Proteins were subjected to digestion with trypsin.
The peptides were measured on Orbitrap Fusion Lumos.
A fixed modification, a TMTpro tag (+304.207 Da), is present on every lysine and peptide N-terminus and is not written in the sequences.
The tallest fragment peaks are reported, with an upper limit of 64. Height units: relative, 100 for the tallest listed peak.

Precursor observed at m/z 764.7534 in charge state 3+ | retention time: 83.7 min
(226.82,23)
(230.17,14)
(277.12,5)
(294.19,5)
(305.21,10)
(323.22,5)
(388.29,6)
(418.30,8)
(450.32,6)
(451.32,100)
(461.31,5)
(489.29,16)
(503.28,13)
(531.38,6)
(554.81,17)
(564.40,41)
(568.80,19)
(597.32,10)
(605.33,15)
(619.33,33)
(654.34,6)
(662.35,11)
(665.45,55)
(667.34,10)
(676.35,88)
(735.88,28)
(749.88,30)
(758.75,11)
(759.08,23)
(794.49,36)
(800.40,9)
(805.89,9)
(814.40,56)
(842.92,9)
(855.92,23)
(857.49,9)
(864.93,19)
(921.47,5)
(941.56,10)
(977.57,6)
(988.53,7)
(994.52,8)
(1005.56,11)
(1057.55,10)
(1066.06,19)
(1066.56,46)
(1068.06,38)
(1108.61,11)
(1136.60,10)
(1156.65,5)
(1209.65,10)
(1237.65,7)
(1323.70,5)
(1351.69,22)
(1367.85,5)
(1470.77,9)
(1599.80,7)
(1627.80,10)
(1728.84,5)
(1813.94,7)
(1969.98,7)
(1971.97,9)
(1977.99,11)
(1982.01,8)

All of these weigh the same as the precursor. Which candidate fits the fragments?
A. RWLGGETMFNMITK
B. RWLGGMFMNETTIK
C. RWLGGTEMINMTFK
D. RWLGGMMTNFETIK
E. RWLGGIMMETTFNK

D
Totals of matched b and y ions: 6 for A, 11 for B, 3 for C, 21 for D and 3 for E.

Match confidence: near certain, 99%
Explained peaks:
277.12,int FE
305.21,cleaved tag
451.32,y1
461.31,b1
503.28,b6^2
564.40,y2
568.80,b7^2
619.33,b8^2
665.45,y3
667.34,b9-H2O^2
676.35,b9^2
749.88,b10^2
758.75,precursor-H2O^3
759.08,precursor-NH3^3
794.49,y4
805.89,b11-NH3^2
814.40,b11^2
855.92,b12-H2O^2
857.49,b5-NH3
864.93,b12^2
921.47,b13^2
941.56,y5
977.57,a6
988.53,b6-NH3
1005.56,b6
1108.61,a7
1136.60,b7
1156.65,y7
1209.65,a8
1237.65,b8
1323.70,a9
1351.69,b9
1599.80,a11
1627.80,b11
1728.84,b12